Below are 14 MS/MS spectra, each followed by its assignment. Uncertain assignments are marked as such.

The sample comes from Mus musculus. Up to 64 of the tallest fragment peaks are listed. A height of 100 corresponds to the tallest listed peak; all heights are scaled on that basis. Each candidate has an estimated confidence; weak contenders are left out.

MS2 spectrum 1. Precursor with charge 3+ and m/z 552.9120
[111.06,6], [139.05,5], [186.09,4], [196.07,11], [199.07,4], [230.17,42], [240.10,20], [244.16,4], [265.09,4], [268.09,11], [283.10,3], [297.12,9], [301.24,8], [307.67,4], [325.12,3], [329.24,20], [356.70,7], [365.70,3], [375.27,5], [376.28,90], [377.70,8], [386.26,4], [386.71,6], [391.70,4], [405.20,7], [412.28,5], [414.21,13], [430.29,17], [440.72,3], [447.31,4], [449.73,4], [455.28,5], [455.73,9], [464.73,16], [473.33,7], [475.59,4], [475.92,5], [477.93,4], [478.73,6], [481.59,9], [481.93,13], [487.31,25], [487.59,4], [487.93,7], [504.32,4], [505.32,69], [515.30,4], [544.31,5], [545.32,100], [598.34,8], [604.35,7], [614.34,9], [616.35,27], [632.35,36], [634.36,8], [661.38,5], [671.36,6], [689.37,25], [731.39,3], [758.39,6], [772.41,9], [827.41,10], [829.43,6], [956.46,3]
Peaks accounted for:
376.28  y1
505.32  y2
634.36  y3
329.24  b1
430.29  b2
545.32  b3
632.35  b4
689.37  b5
487.31  y2-H2O
244.16  y2-H2O²⁺
616.35  y3-H2O
412.28  b2-H2O
614.34  b4-H2O
671.36  b5-H2O
758.39  b6-H3PO4
301.24  a1
604.35  a4
661.38  a5
230.17  cleaved tag
Peptide call: (tmt)-VTDSGS(ph)S(ph)EEK(tmt)
Estimated confidence: 95%

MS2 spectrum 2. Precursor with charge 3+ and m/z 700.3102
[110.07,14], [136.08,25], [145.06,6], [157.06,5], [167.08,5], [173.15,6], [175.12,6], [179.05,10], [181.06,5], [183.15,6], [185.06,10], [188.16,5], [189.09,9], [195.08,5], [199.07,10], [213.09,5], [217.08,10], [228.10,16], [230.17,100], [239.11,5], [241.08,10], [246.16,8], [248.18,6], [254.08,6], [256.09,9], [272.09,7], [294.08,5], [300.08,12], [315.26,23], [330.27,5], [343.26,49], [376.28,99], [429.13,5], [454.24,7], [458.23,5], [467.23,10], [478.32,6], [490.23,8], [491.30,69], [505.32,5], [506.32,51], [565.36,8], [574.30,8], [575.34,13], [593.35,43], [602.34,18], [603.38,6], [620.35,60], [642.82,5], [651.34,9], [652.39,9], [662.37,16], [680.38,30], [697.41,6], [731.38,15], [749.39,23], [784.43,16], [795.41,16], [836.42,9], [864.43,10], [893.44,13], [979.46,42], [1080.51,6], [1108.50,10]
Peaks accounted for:
376.28  y1
491.30  y2
246.16  y2²⁺
620.35  y3
749.39  y4
836.42  y5
893.44  y6
343.26  b1
506.32  b2
593.35  b3
680.38  b4
795.41  b5
602.34  y3-H2O
731.38  y4-H2O
575.34  b3-H2O
662.37  b4-H2O
864.43  b6-H3PO4
979.46  b7-H3PO4
1108.50  b8-H3PO4
315.26  a1
478.32  a2
565.36  a3
652.39  a4
145.06  int(GS)
189.09  int(SE-CO)
199.07  int(SE-H2O)
217.08  int(SE)
136.08  immonium Y
230.17  cleaved tag
Peptide call: (tmt)-IYSSDS(ph)DEGSEEDK(tmt)
Estimated confidence: 99%

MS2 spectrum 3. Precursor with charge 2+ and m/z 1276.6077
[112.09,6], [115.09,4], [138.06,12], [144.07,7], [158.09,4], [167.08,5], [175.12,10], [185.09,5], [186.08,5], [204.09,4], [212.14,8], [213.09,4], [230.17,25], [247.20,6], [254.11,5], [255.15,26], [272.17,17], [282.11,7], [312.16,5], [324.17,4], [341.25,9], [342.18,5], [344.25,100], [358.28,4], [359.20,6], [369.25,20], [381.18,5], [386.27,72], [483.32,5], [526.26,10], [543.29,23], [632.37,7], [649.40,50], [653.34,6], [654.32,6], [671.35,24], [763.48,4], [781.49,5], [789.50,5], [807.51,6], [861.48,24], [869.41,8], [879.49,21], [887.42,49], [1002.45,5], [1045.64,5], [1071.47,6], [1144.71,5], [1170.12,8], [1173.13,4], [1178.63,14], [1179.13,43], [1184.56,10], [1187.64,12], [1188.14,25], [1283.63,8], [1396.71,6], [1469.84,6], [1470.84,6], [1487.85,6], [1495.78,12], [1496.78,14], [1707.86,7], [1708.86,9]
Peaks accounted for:
175.12  y1
272.17  y2
359.20  y3
543.29  y5
671.35  y6
887.42  y8
1002.45  y9
386.27  b1
483.32  b2
158.09  y1-NH3
255.15  y2-NH3
342.18  y3-NH3
526.26  y5-NH3
653.34  y6-H2O
654.32  y6-NH3
869.41  y8-H2O
1071.47  y10-H3PO4
1184.56  y11-H3PO4
1283.63  y12-H3PO4
1396.71  y13-H3PO4
1495.78  y14-H3PO4
1707.86  y16-H3PO4
649.40  b4-H3PO4
861.48  b6-H3PO4
358.28  a1
167.08  int(PS-H2O)
185.09  int(PS)
213.09  int(PD)
312.16  int(PDV)
112.09  immonium R-NH3
230.17  cleaved tag
1496.78  y14-H3PO4+i
1708.86  y16-H3PO4+i
Peptide call: (tmt)-RPPS(ph)PDVIVLS(ph)DSEQPSSPR
Estimated confidence: 95%

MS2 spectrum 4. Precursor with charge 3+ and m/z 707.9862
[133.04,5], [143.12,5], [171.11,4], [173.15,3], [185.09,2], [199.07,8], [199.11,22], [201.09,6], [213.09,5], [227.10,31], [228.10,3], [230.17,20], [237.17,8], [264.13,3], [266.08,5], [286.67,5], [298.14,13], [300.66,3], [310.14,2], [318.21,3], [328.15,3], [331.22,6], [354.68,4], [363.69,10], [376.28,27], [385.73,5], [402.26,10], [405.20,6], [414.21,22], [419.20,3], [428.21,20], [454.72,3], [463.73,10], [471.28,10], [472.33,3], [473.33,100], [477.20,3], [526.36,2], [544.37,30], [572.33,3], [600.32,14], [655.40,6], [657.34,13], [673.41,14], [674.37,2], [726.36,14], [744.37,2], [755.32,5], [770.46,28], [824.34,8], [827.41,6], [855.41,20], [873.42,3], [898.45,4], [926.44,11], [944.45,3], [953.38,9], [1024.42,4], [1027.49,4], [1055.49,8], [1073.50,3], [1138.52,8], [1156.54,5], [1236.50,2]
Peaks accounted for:
376.28  y1
473.33  y2
237.17  y2²⁺
544.37  y3
673.41  y4
770.46  y5
385.73  y5²⁺
331.22  b1
402.26  b2
755.32  b5
526.36  y3-H2O
655.40  y4-H2O
471.28  b3-H3PO4
600.32  b4-H3PO4
657.34  b5-H3PO4
744.37  b6-H3PO4
824.34  b6-H2O
873.42  b7-H3PO4
953.38  b7-H2O
944.45  b8-H3PO4
1024.42  b8-H2O
1073.50  b9-H3PO4
199.11  int(PE-CO)
201.09  int(EA)
227.10  int(PE)
298.14  int(PEA)
230.17  cleaved tag
Peptide call: (tmt)-TAS(ph)EGSEAET(ph)PEAPK(tmt)
Estimated confidence: 95%

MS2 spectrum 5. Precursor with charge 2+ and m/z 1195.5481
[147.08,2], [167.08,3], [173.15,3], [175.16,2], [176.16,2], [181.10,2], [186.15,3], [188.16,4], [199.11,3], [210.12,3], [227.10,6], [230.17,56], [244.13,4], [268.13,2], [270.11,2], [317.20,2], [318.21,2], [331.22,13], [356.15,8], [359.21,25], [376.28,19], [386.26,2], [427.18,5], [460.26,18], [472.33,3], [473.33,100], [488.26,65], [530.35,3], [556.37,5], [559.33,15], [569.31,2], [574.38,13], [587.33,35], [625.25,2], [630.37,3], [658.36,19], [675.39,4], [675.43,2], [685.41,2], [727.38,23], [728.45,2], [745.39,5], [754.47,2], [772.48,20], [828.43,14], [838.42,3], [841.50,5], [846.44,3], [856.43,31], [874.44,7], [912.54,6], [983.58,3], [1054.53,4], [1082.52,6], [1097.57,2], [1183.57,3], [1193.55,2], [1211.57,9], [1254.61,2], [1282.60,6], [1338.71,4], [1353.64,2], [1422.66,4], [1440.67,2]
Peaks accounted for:
376.28  y1
473.33  y2
574.38  y3
675.43  y4
772.48  y5
359.21  b1
488.26  b2
587.33  b3
658.36  b4
556.37  y3-H2O
754.47  y5-H2O
841.50  y6-H3PO4
912.54  y7-H3PO4
983.58  y8-H3PO4
1338.71  y11-H3PO4
569.31  b3-H2O
727.38  b5-H3PO4
856.43  b6-H3PO4
1082.52  b8-H3PO4
1211.57  b9-H3PO4
1282.60  b10-H3PO4
1353.64  b11-H3PO4
331.22  a1
460.26  a2
559.33  a3
630.37  a4
181.10  int(PT-H2O)
199.11  int(PT)
227.10  int(EP)
356.15  int(EPE)
427.18  int(PEEA)
230.17  cleaved tag
Peptide call: (tmt)-EEVAS(ph)EPEEAAS(ph)PTTPK(tmt)
Estimated confidence: 99%

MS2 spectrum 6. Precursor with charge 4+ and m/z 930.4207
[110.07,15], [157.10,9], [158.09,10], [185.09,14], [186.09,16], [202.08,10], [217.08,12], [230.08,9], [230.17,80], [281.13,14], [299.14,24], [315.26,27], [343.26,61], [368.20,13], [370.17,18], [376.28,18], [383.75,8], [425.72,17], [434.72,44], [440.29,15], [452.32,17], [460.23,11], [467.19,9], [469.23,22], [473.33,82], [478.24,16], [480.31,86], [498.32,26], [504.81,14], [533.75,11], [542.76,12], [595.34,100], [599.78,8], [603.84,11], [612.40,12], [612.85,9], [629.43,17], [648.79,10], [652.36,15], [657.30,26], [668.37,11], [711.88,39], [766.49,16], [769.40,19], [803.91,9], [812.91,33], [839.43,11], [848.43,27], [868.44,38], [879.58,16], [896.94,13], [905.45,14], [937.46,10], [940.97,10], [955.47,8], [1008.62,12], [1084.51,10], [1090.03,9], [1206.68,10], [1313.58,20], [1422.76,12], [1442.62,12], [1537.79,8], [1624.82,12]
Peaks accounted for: no ion series assigned
Peptide call: no peptide assigned

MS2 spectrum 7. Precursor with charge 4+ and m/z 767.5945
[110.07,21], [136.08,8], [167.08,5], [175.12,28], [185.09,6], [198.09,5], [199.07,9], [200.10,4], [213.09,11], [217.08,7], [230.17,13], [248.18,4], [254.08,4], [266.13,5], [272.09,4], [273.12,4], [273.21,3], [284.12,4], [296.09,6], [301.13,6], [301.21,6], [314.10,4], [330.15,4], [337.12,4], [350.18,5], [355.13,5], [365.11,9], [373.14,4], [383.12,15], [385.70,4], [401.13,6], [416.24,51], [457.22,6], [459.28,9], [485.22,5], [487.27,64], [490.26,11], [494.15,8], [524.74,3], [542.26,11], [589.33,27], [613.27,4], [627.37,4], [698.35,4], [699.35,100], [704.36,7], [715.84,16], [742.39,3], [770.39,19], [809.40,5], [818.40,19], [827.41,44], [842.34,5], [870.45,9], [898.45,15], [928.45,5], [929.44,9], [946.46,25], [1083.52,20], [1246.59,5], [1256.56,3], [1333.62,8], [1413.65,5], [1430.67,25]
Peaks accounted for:
175.12  y1
490.26  y4
589.33  y5
704.36  y6
818.40  y7
946.46  y8
1083.52  y9
542.26  y9²⁺
1246.59  y10
1333.62  y11
1430.67  y12
715.84  y12²⁺
301.21  b1
416.24  b2
487.27  b3
699.35  b5
770.39  b6
827.41  b7
898.45  b8
273.12  y2-NH3
928.45  y8-H2O
929.44  y8-NH3
1413.65  y12-NH3
809.40  b7-H2O
273.21  a1
459.28  a3
742.39  a6
870.45  a8
167.08  int(PS-H2O)
185.09  int(PS)
199.07  int(SE-H2O)
200.10  int(AQ)
213.09  int(PD)
217.08  int(SE)
266.13  int(HQ)
284.12  int(DAP)
301.13  int(YH)
485.22  int(PSYH)
613.27  int(PSYHQ)
110.07  immonium H
136.08  immonium Y
230.17  cleaved tag
Peptide call: (tmt)-ADAPDAGAQS(ph)DSELPSYHQNDVSLDR
Estimated confidence: 50%
Other possibilities: (tmt)-ADAPDAGAQSDS(ph)ELPSYHQNDVSLDR, probability 45%
The doubt is over which residue is modified.

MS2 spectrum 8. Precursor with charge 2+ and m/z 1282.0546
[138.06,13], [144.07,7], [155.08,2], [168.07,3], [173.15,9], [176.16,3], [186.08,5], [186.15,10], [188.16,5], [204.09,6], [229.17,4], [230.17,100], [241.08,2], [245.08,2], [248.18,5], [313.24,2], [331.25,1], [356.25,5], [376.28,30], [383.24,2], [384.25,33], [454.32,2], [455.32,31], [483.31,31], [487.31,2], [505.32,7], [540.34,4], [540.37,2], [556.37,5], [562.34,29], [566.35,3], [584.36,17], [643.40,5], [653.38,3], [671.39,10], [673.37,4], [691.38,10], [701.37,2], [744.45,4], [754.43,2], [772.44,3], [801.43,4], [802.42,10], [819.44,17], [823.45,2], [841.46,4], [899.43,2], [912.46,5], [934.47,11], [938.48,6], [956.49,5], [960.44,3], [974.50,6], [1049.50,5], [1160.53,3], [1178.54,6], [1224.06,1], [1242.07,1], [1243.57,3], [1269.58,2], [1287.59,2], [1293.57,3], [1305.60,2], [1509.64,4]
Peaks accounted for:
376.28  y1
505.32  y2
562.34  y3
691.38  y4
819.44  y5
934.47  y6
1049.50  y7
1178.54  y8
1293.57  y9
1509.64  y11
384.25  b2
483.31  b3
584.36  b4
671.39  b5
772.44  b6
487.31  y2-H2O
673.37  y4-H2O
801.43  y5-H2O
802.42  y5-NH3
1160.53  y8-H2O
566.35  b4-H2O
653.38  b5-H2O
754.43  b6-H2O
841.46  b7-H3PO4
956.49  b8-H3PO4
1287.59  b11-H3PO4
356.25  a2
455.32  a3
556.37  a4
643.40  a5
744.45  a6
245.08  int(ED)
230.17  cleaved tag
Peptide call: (tmt)-PGVTSTS(ph)DSEDEDDQEGEK(tmt)
Estimated confidence: 65%
Other possibilities: (tmt)-PGVTSTSDS(ph)EDEDDQEGEK(tmt), probability 25%; (tmt)-PGVTST(ph)SDSEDEDDQEGEK(tmt), probability 5%
The doubt is over which residue is modified.

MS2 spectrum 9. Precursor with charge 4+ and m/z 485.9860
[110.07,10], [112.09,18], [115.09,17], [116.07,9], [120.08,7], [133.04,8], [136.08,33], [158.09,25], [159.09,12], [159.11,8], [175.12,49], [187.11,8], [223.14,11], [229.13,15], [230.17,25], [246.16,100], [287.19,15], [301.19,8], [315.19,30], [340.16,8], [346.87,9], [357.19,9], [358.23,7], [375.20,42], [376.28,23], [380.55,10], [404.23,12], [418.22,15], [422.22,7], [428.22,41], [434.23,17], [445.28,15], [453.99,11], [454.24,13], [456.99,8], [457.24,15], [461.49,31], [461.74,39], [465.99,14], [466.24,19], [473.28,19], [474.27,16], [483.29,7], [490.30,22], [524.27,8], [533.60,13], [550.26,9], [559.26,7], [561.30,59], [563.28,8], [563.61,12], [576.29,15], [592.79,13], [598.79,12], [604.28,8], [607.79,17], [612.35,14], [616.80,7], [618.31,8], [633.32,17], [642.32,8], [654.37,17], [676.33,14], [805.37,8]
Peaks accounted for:
175.12  y1
246.16  y2
375.20  y3
474.27  y4
561.30  y5
676.33  y6
805.37  y7
287.19  b1
473.28  b2
315.19  b3²⁺
158.09  y1-NH3
229.13  y2-NH3
357.19  y3-H2O
457.24  y4-NH3
559.26  y10-H3PO4²⁺
607.79  y11-H3PO4²⁺
612.35  b3-NH3
445.28  a2
461.49  parent-H3PO4⁴⁺
159.11  int(SV-CO)
187.11  int(SV)
112.09  immonium R-NH3
159.09  immonium W
230.17  cleaved tag
461.74  parent-H3PO4⁴⁺+i
Peptide call: (tmt)-GWRPSS(ph)REDSVEAR
Estimated confidence: 60%
Other possibilities: (tmt)-GWRPS(ph)SREDSVEAR, probability 40%
The doubt is over which residue is modified.

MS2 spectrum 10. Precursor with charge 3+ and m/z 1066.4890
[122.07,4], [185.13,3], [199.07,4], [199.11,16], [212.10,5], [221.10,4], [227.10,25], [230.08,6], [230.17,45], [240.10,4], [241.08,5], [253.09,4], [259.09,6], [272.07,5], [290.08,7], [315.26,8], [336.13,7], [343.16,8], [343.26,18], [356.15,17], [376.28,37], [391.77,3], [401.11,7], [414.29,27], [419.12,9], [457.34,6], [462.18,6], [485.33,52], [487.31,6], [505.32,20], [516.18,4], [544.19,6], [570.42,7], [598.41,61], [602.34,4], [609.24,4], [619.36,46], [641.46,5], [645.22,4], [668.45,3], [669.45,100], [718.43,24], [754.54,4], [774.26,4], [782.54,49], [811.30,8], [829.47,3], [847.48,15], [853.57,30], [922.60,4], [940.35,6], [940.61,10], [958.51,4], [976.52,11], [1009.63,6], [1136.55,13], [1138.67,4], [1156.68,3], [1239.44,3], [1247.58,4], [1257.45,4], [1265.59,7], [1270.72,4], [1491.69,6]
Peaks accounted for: no ion series assigned
Peptide call: not identified

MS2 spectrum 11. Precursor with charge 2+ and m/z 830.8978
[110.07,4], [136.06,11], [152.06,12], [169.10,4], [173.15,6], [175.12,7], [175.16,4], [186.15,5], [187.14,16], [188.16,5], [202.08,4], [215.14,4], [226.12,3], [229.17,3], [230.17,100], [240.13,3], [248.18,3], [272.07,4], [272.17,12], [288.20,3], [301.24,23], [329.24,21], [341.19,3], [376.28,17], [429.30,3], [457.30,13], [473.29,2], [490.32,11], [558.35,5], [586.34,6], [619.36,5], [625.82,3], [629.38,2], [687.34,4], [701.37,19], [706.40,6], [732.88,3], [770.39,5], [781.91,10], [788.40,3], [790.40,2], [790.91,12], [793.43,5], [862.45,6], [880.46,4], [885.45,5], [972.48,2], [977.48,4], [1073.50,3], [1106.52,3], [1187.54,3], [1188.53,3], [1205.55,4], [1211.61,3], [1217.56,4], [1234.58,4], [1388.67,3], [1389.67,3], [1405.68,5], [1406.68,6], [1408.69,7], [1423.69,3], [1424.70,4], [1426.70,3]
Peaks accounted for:
376.28  y1
490.32  y2
619.36  y3
706.40  y4
793.43  y5
329.24  b1
457.30  b2
586.34  b3
701.37  b4
473.29  y2-NH3
862.45  y6-H3PO4
977.48  y7-H3PO4
1106.52  y8-H3PO4
1234.58  y9-H3PO4
770.39  b5-H3PO4
1073.50  b8-H3PO4
1187.54  b9-H3PO4
301.24  a1
429.30  a2
558.35  a3
781.91  parent-H3PO4²⁺
230.17  cleaved tag
1188.53  b9-H3PO4+i
Peptide call: (tmt)-VQEDS(ph)SSENK(tmt)
Estimated confidence: 80%
Other possibilities: (tmt)-VQEDSS(ph)SENK(tmt), probability 15%
The doubt is over which residue is modified.

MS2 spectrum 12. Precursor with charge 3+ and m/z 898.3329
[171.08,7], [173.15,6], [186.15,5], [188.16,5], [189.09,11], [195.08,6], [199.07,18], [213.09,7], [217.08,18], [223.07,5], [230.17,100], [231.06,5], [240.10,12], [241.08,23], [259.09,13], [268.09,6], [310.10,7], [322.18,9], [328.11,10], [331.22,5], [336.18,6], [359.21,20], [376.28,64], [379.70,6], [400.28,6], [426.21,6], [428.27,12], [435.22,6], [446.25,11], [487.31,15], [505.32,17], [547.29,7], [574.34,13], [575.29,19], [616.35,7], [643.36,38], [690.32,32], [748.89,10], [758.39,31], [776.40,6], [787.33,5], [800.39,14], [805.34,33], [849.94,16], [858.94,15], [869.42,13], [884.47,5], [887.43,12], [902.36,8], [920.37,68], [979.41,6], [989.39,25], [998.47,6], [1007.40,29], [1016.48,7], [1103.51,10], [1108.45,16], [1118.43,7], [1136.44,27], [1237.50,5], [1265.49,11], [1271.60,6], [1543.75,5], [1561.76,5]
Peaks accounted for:
376.28  y1
505.32  y2
359.21  b1
446.25  b2
575.29  b3
690.32  b4
805.34  b5
920.37  b6
1007.40  b7
1136.44  b8
1265.49  b9
487.31  y2-H2O
574.34  y3-H3PO4
776.40  y5-H3PO4
787.33  b5-H2O
902.36  b6-H2O
989.39  b7-H2O
1118.43  b8-H2O
331.22  a1
547.29  a3
979.41  a7
1108.45  a8
1237.50  a9
189.09  int(SE-CO)
199.07  int(SE-H2O)
217.08  int(SE)
231.06  int(DD)
241.08  int(EE-H2O)
259.09  int(EE)
230.17  cleaved tag
Peptide call: (tmt)-ESEDDDSEEES(ph)EEDSS(ph)EK(tmt)
Estimated confidence: 70%
Other possibilities: (tmt)-ESEDDDSEEESEEDS(ph)S(ph)EK(tmt), probability 25%; (tmt)-ESEDDDSEEES(ph)EEDS(ph)SEK(tmt), probability 5%
The doubt is over which residue is modified.

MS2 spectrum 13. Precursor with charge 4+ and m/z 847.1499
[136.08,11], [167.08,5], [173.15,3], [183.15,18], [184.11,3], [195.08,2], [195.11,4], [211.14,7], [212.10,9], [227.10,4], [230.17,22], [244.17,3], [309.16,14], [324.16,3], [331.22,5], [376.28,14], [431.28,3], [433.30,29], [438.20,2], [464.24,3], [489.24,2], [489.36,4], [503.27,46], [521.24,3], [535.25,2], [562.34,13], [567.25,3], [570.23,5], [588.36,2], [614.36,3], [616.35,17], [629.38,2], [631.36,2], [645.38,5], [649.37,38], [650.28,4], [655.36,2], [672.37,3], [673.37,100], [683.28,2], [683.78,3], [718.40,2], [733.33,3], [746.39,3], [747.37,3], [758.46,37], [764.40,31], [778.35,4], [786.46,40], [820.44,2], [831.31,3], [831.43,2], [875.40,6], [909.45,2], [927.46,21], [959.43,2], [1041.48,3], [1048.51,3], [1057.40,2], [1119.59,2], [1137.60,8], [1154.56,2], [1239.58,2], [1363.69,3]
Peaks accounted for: no ion series assigned
Peptide call: no confident match

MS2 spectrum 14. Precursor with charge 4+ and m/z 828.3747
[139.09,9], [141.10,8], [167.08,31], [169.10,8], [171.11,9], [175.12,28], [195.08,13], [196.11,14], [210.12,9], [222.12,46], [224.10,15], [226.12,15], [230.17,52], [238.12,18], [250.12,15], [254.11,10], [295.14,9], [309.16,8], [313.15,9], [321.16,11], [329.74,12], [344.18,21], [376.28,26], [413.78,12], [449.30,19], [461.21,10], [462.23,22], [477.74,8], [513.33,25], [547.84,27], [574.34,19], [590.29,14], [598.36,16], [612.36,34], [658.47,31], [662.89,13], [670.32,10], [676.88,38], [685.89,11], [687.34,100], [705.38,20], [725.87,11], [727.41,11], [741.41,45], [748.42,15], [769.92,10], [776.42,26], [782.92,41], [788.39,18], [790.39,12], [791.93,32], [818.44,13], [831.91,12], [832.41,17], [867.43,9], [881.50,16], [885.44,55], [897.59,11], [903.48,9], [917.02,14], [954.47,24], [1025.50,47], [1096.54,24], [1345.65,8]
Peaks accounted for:
175.12  y1
462.23  y4
590.29  y5
687.34  y6
344.18  y6²⁺
788.39  y7
885.44  y8
658.47  b2
329.74  b2²⁺
413.78  b4²⁺
897.59  b5
449.30  b5²⁺
513.33  b6²⁺
725.87  b9²⁺
790.39  b10²⁺
670.32  y6-NH3
867.43  y8-H2O
954.47  y9-H3PO4
477.74  y9-H3PO4²⁺
1025.50  y10-H3PO4
1096.54  y11-H3PO4
547.84  b7-H3PO4²⁺
612.36  b8-H3PO4²⁺
676.88  b9-H3PO4²⁺
741.41  b10-H3PO4²⁺
791.93  b11-H3PO4²⁺
831.91  b11-H2O²⁺
141.10  int(PA-CO)
169.10  int(PA)
226.12  int(PQ)
295.14  int(PQS-H2O)
313.15  int(PQS)
230.17  cleaved tag
832.41  b11-H2O²⁺+i
Peptide call: (tmt)-AK(tmt)PAAQS(ph)EEETATS(ph)PAAS(ph)PTPQSAER
Estimated confidence: 85%
Other possibilities: (tmt)-AK(tmt)PAAQS(ph)EEETAT(ph)SPAAS(ph)PTPQSAER, probability 10%
The doubt is over which residue is modified.